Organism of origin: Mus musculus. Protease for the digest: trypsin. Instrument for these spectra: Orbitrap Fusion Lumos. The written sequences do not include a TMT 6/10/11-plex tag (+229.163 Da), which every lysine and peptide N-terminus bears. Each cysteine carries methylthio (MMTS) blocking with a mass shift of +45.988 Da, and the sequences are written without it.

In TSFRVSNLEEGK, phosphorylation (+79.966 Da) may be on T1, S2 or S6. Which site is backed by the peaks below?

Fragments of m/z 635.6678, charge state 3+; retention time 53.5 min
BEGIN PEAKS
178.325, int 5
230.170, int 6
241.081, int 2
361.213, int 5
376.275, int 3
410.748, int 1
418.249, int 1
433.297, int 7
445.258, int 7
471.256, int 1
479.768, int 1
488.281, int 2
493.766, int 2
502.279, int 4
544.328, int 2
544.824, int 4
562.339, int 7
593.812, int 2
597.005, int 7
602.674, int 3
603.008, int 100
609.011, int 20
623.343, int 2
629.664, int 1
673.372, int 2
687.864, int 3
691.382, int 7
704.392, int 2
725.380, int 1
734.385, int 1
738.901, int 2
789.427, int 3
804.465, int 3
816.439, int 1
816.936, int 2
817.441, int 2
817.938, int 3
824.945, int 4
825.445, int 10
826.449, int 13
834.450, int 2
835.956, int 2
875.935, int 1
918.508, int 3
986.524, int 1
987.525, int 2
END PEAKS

Modification site S6, peptide TSFRVS[+79.9663]NLEEGK. The observation of b4(2+) at 361.213, b5(2+) at 410.748 and b2 at 418.249 is consistent with S6 and inconsistent with S2. b4(2+) at 361.213, b5(2+) at 410.748 and b2 at 418.249 can be matched with the modification on S6, but not with it on T1.

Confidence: 99%
Matched peaks:
mz,ion
230.170,cleaved tag
361.213,b4(2+)
376.275,y1
410.748,b5(2+)
418.249,b2
433.297,y2
445.258,b6-H3PO4(2+)
502.279,b7-H3PO4(2+)
544.328,y3-H2O
562.339,y3
603.008,precursor-H3PO4(3+)
623.343,b9-H3PO4(2+)
629.664,precursor-H2O(3+)
673.372,y4-H2O
687.864,b10-H3PO4(2+)
691.382,y4
704.392,b4-NH3
738.901,y11-H3PO4(2+)
804.465,y5
918.508,y6
987.525,y7-H3PO4